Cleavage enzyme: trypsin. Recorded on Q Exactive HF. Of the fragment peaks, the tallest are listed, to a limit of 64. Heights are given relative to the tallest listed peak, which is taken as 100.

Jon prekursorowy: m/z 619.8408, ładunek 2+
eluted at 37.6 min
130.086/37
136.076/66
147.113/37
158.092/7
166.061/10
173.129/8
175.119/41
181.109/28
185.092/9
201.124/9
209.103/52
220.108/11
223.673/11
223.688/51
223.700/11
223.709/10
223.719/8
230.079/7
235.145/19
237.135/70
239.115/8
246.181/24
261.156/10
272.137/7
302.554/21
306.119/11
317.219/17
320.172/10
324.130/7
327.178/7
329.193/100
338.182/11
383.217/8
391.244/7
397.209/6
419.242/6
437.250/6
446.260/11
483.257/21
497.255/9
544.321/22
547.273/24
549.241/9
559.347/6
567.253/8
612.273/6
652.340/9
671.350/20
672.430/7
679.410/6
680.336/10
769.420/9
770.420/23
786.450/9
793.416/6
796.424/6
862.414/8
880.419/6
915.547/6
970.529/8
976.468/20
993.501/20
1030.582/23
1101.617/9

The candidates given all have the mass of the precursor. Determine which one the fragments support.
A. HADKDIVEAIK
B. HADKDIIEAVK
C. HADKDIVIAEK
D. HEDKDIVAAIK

Best fit: B
Matching b and y ions: 10 for A, 17 for B, 10 for C and 2 for D.

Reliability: 99%
Interpreted peaks: 147.113 y1, 246.181 y2, 317.219 y3, 446.260 y4, 559.347 y5, 672.430 y6, 915.547 y8, 1030.582 y9, 1101.617 y10, 209.103 b2, 324.130 b3, 567.253 b5, 680.336 b6, 793.416 b7, 397.209 b7(2+), 993.501 b9, 497.255 b9(2+), 130.086 y1-17, 306.119 b3-18, 549.241 b5-18, 976.468 b9-17, 181.109 a2, 652.340 a6